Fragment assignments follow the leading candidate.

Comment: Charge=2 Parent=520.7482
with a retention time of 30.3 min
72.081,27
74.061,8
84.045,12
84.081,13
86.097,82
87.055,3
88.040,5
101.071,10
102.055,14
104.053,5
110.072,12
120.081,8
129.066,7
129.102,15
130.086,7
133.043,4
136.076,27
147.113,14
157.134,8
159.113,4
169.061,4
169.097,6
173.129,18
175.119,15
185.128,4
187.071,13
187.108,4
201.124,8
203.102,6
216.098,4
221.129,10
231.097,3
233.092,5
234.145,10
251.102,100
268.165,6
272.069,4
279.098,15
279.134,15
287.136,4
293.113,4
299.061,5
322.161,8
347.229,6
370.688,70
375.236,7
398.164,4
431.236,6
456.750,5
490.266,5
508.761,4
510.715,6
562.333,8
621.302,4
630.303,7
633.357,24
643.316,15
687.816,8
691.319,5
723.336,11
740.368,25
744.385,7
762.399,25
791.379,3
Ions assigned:
147.11 y1+ +K
234.15 y2+ +S
347.23 y3+ +L
633.36 y6+ +ASQ
762.40 y7+ +E
279.10 b2+ +DY
129.10 y1-H2O+
130.09 y1-NH3+
744.39 y7-H2O+
88.04 a1+
251.10 a2+
173.13 internal-LS-CO
201.12 internal-LS
216.10 internal-SQ
287.14 internal-ASQ
293.11 internal-YE
84.05 imm. E-H2O
84.08 imm. K-NH3
86.10 imm. L/I
101.07 imm. Q
102.06 imm. E
136.08 imm. Y
Best candidate: DYEASQLSK 0.99
Monoisotopic mass: 1039.4822 Da | Precursor mass error: -0.3 ppm | Share of listed intensity explained: 52% | Cleavages seen: 5 of 8 | Protein's organism: Giardia intestinalis

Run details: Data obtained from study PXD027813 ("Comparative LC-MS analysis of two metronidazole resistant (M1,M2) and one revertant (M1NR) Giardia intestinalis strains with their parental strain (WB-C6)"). This one is from Giardia lamblia ATCC 50803. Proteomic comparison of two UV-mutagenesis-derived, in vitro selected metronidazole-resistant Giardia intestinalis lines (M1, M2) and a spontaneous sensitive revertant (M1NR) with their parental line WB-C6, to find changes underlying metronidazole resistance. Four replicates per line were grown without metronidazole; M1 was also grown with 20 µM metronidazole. Experimental condition: material: trophozoite cells; medium: TYI-S-33; strain: WB-C6; genotype: parental, metronidazole sensitive. The enzyme used for digestion was trypsin. The spectra come from Q Exactive Plus, and fragmentation was by HCD.